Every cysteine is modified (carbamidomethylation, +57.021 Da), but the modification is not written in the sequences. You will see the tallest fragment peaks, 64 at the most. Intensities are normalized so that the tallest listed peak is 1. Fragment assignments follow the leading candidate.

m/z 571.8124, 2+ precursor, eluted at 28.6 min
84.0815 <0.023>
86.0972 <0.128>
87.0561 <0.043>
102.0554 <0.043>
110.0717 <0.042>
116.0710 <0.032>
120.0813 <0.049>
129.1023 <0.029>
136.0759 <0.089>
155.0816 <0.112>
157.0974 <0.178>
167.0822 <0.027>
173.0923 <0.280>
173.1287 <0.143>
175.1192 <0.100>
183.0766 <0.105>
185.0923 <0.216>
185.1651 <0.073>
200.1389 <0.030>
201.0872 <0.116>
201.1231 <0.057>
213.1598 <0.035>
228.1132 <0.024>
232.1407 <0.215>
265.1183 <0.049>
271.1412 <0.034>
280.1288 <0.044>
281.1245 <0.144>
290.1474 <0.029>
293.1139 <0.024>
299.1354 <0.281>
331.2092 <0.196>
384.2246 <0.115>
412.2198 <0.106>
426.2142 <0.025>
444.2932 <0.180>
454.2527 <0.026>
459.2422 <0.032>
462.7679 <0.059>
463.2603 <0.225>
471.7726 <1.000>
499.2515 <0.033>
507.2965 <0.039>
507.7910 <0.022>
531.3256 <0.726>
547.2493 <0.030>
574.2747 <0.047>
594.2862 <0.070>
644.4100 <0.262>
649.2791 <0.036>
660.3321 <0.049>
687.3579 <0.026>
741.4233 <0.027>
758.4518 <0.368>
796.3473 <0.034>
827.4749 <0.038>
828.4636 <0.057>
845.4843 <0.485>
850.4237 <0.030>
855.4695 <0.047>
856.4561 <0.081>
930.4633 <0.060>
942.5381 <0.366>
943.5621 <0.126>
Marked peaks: 175.1192 y1 | 232.1407 y2 | 331.2092 y3 | 444.2932 y4 | 531.3256 y5 | 644.4100 y6 | 758.4518 y7 | 845.4843 y8 | 942.5381 y9 | 471.7726 y9(2+) | 507.2965 y10(2+) | 201.0872 b2 | 741.4233 y7-NH3 | 827.4749 y8-H2O | 828.4636 y8-NH3 | 462.7679 y9-H2O(2+) | 463.2603 y9-NH3(2+) | 183.0766 b2-H2O | 280.1288 b3-H2O | 594.2862 b6-H2O | 102.0554 a1 | 173.0923 a2 | 129.1023 int(VG-CO) | 157.0974 int(VG) | 167.0822 int(PS-H2O) | 173.1287 int(LS-CO) | 185.0923 int(PS) | 185.1651 int(IV-CO) | 201.1231 int(LS) | 213.1598 int(IV) | 281.1245 int(PSN-H2O) | 299.1354 int(PSN) | 412.2198 int(PSNL) | 499.2515 int(PSNLS) | 86.0972 L/I immonium | 87.0561 N immonium | 507.7910 y10(2+) M+1
Candidates:
1) EAPSNLSIVGR	0.99
PTMs: none | Molecular formula: C48H83N15O17 | Calculated mass: 1141.6091 Da | Matched intensity: 83% | Cleavages seen: 10 of 10 | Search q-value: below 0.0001 | Protein match: UTP--glucose-1-phosphate uridylyltransferase (galU, A0A6L9JS30) | Location: 234-244 | Species: Photorhabdus laumondii | Order taken from the database: none

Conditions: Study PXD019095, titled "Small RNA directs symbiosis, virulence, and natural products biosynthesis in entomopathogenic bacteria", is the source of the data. In terms of species, the sample is from Photorhabdus laumondii. Peptides were generated by digestion with trypsin. MS instrument: Q Exactive.